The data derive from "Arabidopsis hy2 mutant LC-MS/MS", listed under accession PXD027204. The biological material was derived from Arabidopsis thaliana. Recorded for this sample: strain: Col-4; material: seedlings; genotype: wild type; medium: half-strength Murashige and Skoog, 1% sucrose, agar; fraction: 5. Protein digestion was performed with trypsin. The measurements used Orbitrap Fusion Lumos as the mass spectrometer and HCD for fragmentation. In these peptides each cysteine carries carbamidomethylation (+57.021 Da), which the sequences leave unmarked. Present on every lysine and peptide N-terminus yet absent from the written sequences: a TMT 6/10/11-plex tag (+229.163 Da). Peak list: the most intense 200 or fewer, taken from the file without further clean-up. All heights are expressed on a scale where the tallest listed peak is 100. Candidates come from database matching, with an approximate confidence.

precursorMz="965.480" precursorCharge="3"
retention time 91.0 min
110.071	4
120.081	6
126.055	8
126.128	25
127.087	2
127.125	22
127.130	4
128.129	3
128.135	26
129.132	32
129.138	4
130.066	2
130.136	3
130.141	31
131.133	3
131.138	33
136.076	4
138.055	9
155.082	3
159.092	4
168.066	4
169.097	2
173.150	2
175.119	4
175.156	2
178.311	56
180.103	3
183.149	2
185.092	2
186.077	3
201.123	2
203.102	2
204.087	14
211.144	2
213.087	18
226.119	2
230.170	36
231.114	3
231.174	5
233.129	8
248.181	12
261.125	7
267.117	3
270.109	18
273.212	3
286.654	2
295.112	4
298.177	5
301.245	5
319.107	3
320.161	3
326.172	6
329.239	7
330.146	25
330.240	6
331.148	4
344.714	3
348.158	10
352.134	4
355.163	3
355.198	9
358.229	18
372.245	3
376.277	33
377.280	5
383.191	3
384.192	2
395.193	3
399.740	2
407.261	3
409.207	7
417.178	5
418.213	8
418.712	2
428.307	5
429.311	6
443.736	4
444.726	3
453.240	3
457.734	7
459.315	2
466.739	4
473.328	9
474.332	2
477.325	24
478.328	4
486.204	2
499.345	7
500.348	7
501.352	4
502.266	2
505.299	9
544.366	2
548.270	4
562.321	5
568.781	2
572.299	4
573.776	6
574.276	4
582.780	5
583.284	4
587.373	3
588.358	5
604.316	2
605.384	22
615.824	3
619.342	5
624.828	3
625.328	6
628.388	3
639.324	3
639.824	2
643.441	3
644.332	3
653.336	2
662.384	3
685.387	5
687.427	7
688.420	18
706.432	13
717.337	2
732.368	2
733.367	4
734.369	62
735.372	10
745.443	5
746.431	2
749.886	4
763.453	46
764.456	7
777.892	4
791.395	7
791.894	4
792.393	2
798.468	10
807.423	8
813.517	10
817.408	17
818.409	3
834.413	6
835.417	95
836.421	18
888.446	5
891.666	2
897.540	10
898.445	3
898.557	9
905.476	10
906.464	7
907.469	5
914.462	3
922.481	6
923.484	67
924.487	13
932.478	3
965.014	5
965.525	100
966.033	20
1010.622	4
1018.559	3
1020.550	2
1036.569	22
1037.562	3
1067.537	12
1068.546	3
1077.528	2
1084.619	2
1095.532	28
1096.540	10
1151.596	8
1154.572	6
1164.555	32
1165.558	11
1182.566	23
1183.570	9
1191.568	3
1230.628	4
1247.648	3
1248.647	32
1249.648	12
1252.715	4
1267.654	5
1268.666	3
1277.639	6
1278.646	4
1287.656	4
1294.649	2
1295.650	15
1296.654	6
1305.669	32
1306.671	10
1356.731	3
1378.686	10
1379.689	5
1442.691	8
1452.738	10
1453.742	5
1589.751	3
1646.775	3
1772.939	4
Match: QFGGDTPYSLM[Oxidation]FGPDICGTQTK
Confidence: 99%
Other contenders: none
Modified residues: oxidation on M11
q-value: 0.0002
Measured neutral mass: 2893.418 Da
Order taken from the database: none
Labelled peaks: 376.277 [y1 +K]; 477.325 [y2 +T]; 605.384 [y3 +Q]; 706.432 [y4 +T]; 763.453 [y5 +G]; 923.484 [y6 +C]; 1036.569 [y7 +I]; 1151.596 [y8 +D]; 1248.647 [y9 +P]; 624.828 [y9 2+]; 1305.669 [y10 +G]; 653.336 [y10 2+]; 1452.738 [y11 +F]; 358.229 [b1 +Q]; 505.299 [b2 +F]; 562.321 [b3 +G]; 619.342 [b4 +G]; 734.369 [b5 +D]; 835.417 [b6 +T]; 932.478 [b7 +P]; 1095.532 [b8 +Y]; 1182.566 [b9 +S]; 1295.650 [b10 +L]; 1442.691 [b11 +M[Oxidation]]; 1589.751 [b12 +F]; 1646.775 [b13 +G]; 459.315 [y2-H2O]; 587.373 [y3-H2O]; 588.358 [y3-NH3]; 688.420 [y4-H2O]; 344.714 [y4-H2O 2+]; 745.443 [y5-H2O]; 746.431 [y5-NH3]; 905.476 [y6-H2O]; 906.464 [y6-NH3]; 453.240 [y6-H2O 2+]; 1018.559 [y7-H2O]; 1230.628 [y9-H2O]; 615.824 [y9-H2O 2+]; 1287.656 [y10-H2O]; 644.332 [y10-H2O 2+]; 717.337 [b5-NH3]; 817.408 [b6-H2O]; 914.462 [b7-H2O]; 1077.528 [b8-H2O]; 1164.555 [b9-H2O]; 1277.639 [b10-H2O]; 1378.686 [b11-CH4SO]; 807.423 [a6]; 1067.537 [a8]; 1154.572 [a9]; 1267.654 [a10]; 127.087 [int GP-CO]; 155.082 [int GP]; 185.092 [int PD-CO]; 201.123 [int SL]; 213.087 [int PD]; 233.129 [int PY-CO]; 261.125 [int PY]; 267.117 [int M[Oxidation]F-CO]; 270.109 [int GPD]; 295.112 [int M[Oxidation]F]; 319.107 [int CGT]; 326.172 [int PDI]; 330.146 [int PYS-H2O]; 348.158 [int PYS]; 352.134 [int M[Oxidation]FG]; 383.191 [int GPDI]; 417.178 [int FGPD]; 486.204 [int PDIC]; 120.081 [imm F]; 136.076 [imm Y]; 230.170 [intact tag]; 126.128 [reporter ion]; 127.125 [reporter ion]; 127.130 [reporter ion]; 128.129 [reporter ion]; 128.135 [reporter ion]; 129.132 [reporter ion]; 129.138 [reporter ion]; 130.136 [reporter ion]; 130.141 [reporter ion]; 131.133 [reporter ion]; 131.138 [reporter ion]; 231.174 [intact tag isotope]; 331.148 [int PYS-H2O isotope]; 377.280 [y1 isotope]; 478.328 [y2 isotope]; 735.372 [b5 isotope]; 764.456 [y5 isotope]; 818.409 [b6-H2O isotope]; 836.421 [b6 isotope]; 907.469 [y6-NH3 isotope]; 924.487 [y6 isotope]; 1068.546 [a8 isotope]; 1096.540 [b8 isotope]; 1165.558 [b9-H2O isotope]; 1183.570 [b9 isotope]; 1249.648 [y9 isotope]; 1268.666 [a10 isotope]; 1278.646 [b10-H2O isotope]; 1296.654 [b10 isotope]; 1306.671 [y10 isotope]; 1379.689 [b11-CH4SO isotope]; 1453.742 [y11 isotope]